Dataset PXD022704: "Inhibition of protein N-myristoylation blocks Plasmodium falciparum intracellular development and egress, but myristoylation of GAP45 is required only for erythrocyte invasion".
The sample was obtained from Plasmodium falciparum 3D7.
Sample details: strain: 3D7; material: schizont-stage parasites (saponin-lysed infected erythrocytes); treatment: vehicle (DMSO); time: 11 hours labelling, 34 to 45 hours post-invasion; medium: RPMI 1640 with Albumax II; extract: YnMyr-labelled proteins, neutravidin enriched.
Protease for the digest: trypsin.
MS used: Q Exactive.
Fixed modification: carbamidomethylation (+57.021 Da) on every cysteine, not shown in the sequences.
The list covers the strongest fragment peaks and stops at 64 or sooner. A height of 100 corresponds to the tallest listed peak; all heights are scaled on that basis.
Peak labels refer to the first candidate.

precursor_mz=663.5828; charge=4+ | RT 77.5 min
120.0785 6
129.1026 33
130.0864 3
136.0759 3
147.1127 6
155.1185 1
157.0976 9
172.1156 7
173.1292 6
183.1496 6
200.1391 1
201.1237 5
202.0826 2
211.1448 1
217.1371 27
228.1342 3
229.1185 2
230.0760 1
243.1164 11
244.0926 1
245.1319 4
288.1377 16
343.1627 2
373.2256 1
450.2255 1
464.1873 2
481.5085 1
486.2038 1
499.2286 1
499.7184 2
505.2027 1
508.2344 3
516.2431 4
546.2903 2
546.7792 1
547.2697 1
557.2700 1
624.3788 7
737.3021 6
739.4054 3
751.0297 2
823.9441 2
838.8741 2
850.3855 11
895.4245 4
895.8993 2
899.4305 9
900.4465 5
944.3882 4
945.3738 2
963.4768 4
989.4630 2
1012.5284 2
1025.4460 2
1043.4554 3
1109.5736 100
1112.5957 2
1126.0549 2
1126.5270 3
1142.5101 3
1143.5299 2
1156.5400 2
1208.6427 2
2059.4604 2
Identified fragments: 147.1127 y1, 624.3788 y5, 739.4054 y6, 899.4305 y7, 450.2255 y7^2, 1012.5284 y8, 1109.5736 y9, 1208.6427 y10, 1126.0549 y19^2, 751.0297 y19^3, 157.0976 b2, 288.1377 b3, 130.0864 y1-NH3, 546.2903 y9-H2O^2, 546.7792 y9-NH3^2, 129.1026 a2, 173.1292 internal-LS-CO, 183.1496 internal-PL-CO, 200.1391 internal-NI-CO, 201.1237 internal-LS, 202.0826 internal-SN, 211.1448 internal-PL, 217.1371 internal-ML-CO, 228.1342 internal-NI, 244.0926 internal-NE, 245.1319 internal-ML, 486.2038 internal-PLCD, 505.2027 internal-NENF, 737.3021 internal-PLCDHN, 120.0785 imm(F)
Peptide: GVMLSNENFHNTVVPLCDHNIIK
Assignment confidence: fairly confident
Alternative assignments: none in contention
Mods: only the fixed ones; Elemental formula: C115H183N33O35S2; Precursor error: +0.9 ppm; Bond coverage: 10 of 22; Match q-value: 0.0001; Protein: Acyl-CoA synthetase (PF3D7_0731600, Q8I6Z1); Protein's organism: Plasmodium falciparum; Measured neutral mass: 2650.302 Da; Residues the ladder does not order: G1-V2, S5-V13, H19-I22